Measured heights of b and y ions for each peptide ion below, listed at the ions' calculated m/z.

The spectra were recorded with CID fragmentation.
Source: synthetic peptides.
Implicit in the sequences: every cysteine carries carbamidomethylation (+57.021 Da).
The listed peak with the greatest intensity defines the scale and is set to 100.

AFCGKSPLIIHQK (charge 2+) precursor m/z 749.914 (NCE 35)
275.171	7	y2
326.150	3	b6(2+)
374.676	3	b7(2+)
376.245	4	y6(2+)
379.143	28	b3
412.230	31	y3
431.218	1	b8(2+)
436.165	9	b4
468.287	3	y8(2+)
487.760	3	b9(2+)
525.314	37	y4
532.335	7	y9(2+)
544.302	3	b10(2+)
560.846	6	y10(2+)
564.260	22	b5
612.832	18	b11(2+)
638.398	15	y5
640.861	57	y11(2+)
651.292	42	b6
676.861	42	b12(2+)
714.395	25	y12(2+)
848.535	75	y7
861.429	7	b8
935.567	100	y8
974.513	27	b9
1063.662	10	y9
1087.597	37	b10
1120.684	27	y10
1224.656	37	b11
1280.714	6	y11
1352.714	3	b12

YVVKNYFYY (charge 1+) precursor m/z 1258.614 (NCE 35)
490.302	4	b4
604.345	14	b5
767.409	32	b6
769.319	3	y5
897.414	51	y6
914.477	59	b7
996.483	26	y7
1077.540	100	b8
1095.551	3	y8

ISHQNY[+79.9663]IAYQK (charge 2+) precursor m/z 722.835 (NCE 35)
275.171	3	y2
338.182	4	b3
438.235	7	y3
466.241	4	b4
509.272	11	y4
554.247	2	y8(2+)
580.284	2	b5
622.356	100	y5
649.782	1	b10(2+)
666.293	19	y10(2+)
823.313	5	b6
865.386	5	y6
936.398	9	b7
979.428	17	y7
1007.435	12	b8
1107.487	2	y8
1170.498	10	b9
1244.546	1	y9
1298.557	7	b10

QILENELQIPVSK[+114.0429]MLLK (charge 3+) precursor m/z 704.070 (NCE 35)
242.150	4	b2
260.197	2	y2
355.234	3	b3
373.281	2	y3
417.249	2	y6(2+)
466.784	4	y7(2+)
504.321	3	y4
515.310	100	y8(2+)
571.852	13	y9(2+)
598.320	2	b5
635.881	6	y10(2+)
692.423	28	y11(2+)
727.362	6	b6
746.459	3	y5
756.945	10	y12(2+)
813.966	43	y13(2+)
833.491	7	y6
840.446	3	b7
869.464	8	b14(2+)
878.487	12	y14(2+)
926.006	1	b15(2+)
932.560	3	y7
935.029	22	y15(2+)
968.505	9	b8
982.548	2	b16(2+)
1029.613	53	y8
1081.589	4	b9
1142.697	4	y9
1270.755	1	y10

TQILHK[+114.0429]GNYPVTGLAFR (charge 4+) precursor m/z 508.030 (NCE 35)
175.119	2	y1
197.116	2	y3(2+)
230.114	9	b2
253.658	4	y4(2+)
282.169	7	y5(2+)
322.187	17	y2
332.692	41	y6(2+)
343.198	3	b3
393.224	48	y3
418.243	3	b6(2+)
422.891	40	b10(3+)
430.753	1	y8(2+)
446.754	100	b7(2+)
456.282	88	b4
479.593	2	y12(3+)
489.597	57	b12(3+)
525.279	1	y13(3+)
546.298	39	b14(3+)
563.330	35	y5
569.977	12	b15(3+)
585.307	6	b9(2+)
593.341	2	b5
597.817	1	y11(2+)
600.669	7	y15(3+)
619.000	2	b16(3+)
633.833	9	b10(2+)
643.355	1	y16(3+)
664.378	53	y6
683.367	44	b11(2+)
733.891	35	b12(2+)
762.402	61	b13(2+)
818.944	4	b14(2+)
843.957	1	y14(2+)

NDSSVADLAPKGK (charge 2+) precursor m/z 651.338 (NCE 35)
204.134	5	y2
230.077	15	b2
317.109	6	b3
332.229	4	y3
404.141	4	b4
429.282	87	y4
449.771	5	y9(2+)
493.287	4	y10(2+)
500.319	40	y5
503.210	6	b5
536.803	74	y11(2+)
574.247	5	b6
594.317	11	y12(2+)
613.403	49	y6
689.274	17	b7
728.430	44	y7
799.467	100	y8
802.358	10	b8
873.395	24	b9
898.536	30	y9
985.568	29	y10
1072.600	19	y11
1098.543	2	b11
1155.564	2	b12

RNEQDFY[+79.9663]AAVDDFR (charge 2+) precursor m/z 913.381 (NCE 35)
271.151	4	b2
322.187	92	y2
397.196	2	y7(2+)
400.194	13	b3
437.214	30	y3
517.192	5	b7(2+)
528.253	13	b4
552.241	19	y4
588.229	2	b9(2+)
592.245	3	y9(2+)
637.764	2	b10(2+)
643.279	78	b5
649.758	3	y10(2+)
651.310	10	y5
722.347	12	y6
752.791	4	b12(2+)
778.309	4	y12(2+)
790.348	15	b6
793.384	13	y7
826.325	11	b13(2+)
835.330	6	y13(2+)
1033.377	11	b7
1036.414	12	y8
1104.415	14	b8
1175.452	17	b9
1183.482	59	y9
1274.520	25	b10
1298.509	13	y10
1389.547	42	b11
1426.568	4	y11
1504.574	100	b12
1555.610	5	y12
1651.642	5	b13
1669.653	2	y13

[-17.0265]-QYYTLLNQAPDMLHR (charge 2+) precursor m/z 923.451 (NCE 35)
312.178	5	y2
425.262	5	y3
438.166	6	b3
539.214	23	b4
541.264	3	y9(2+)
556.302	22	y4
597.806	3	y10(2+)
652.298	27	b5
654.348	4	y11(2+)
671.329	3	y5
704.872	10	y12(2+)
765.382	18	b6
768.382	100	y6
786.404	6	y13(2+)
839.419	55	y7
879.425	4	b7
967.478	21	y8
1007.483	20	b8
1078.520	42	b9
1081.521	66	y9
1194.605	28	y10
1290.600	2	b11
1307.689	4	y11
1671.784	5	b14

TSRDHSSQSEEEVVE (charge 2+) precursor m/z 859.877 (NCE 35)
460.215	2	b4
558.239	2	b10(2+)
597.274	4	b5
622.761	8	b11(2+)
684.306	3	b6
687.282	63	b12(2+)
736.816	77	b13(2+)
765.837	1	y13(2+)
771.338	2	b7
786.350	100	b14(2+)
899.397	6	b8
986.429	2	b9
1035.448	1	y9
1115.471	5	b10
1244.514	4	b11
1259.539	1	y11
1373.556	3	b12
1374.566	2	y12
1472.625	3	b13

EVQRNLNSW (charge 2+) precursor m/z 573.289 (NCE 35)
205.097	62	y1
229.118	8	b2
292.129	100	y2
314.164	4	b5(2+)
357.177	8	b3
370.706	8	b6(2+)
395.204	4	y6(2+)
406.172	38	y3
427.728	4	b7(2+)
459.233	17	y7(2+)
471.244	46	b8(2+)
513.278	12	b4
519.256	8	y4
627.321	8	b5
633.299	17	y5
740.405	67	b6
789.400	17	y6
854.448	79	b7
917.459	21	y7
941.480	71	b8

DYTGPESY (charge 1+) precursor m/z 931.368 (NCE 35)
380.145	1	b3
437.167	2	b4
495.209	40	y4
534.219	8	b5
552.230	40	y5
653.278	94	y6
663.262	17	b6
750.294	100	b7
816.341	3	y7

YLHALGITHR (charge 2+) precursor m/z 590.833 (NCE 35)
175.119	2	y1
312.178	4	y2
384.724	2	b7(2+)
413.226	10	y3
414.214	26	b3
435.248	1	b8(2+)
452.759	100	y8(2+)
485.251	21	b4
509.301	6	y9(2+)
526.310	8	y4
583.331	47	y5
598.335	12	b5
655.356	6	b6
696.415	34	y6
767.452	38	y7
768.440	16	b7
869.488	2	b8
904.511	10	y8
1006.547	3	b9